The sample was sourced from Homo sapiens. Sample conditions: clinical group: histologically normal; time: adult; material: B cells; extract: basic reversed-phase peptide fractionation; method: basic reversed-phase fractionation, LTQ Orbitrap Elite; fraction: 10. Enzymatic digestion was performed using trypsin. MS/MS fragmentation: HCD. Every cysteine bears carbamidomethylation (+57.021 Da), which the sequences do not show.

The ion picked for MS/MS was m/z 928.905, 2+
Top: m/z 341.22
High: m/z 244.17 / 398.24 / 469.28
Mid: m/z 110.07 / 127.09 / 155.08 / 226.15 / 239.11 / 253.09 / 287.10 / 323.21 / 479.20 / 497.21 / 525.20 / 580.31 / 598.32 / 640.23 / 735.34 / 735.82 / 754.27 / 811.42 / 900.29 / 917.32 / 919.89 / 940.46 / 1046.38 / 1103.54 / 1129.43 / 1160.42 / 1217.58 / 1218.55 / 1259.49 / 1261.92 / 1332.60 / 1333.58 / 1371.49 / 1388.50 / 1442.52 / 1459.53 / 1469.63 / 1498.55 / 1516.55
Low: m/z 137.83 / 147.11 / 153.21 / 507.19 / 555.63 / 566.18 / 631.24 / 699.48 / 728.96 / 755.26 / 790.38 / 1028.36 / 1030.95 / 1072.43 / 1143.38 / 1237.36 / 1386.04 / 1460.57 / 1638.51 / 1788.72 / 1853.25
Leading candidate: GN[+0.9840]NTHDNYENVEAGPPK
Confidence: 0.50
Not ruled out: GNN[+0.9840]THDNYENVEAGPPK [0.45]
The fragments leave the site open.
From protein: Protein GAPT (GAPT, Q8N292)
Organism: Homo sapiens
Precursor neutral mass: 1855.795 Da
What each peak is, assuming the first:
y3	341.22
y4	398.24
y2	244.17
y5	469.28
y12	1332.60
y6	598.32
b10	1160.42
b5	525.20
b6	640.23
y13 2+	735.34
int(HD)	253.09
b9	1046.38
imm. H	110.07
a5	497.21
int(GP)	155.08
y10	1103.54
y11	1217.58
b11	1259.49
b7	754.27
y8	811.42
b8	917.32
y9	940.46
y2-H2O	226.15
y3-H2O	323.21
int(GP-CO)	127.09
b3	287.10
p-H2O 2+	919.89
b12-NH3	1371.49
int(TH)	239.11
y6-H2O	580.31
y1	147.11
b5-H2O	507.19
b10-NH3	1143.38
b9-H2O	1028.36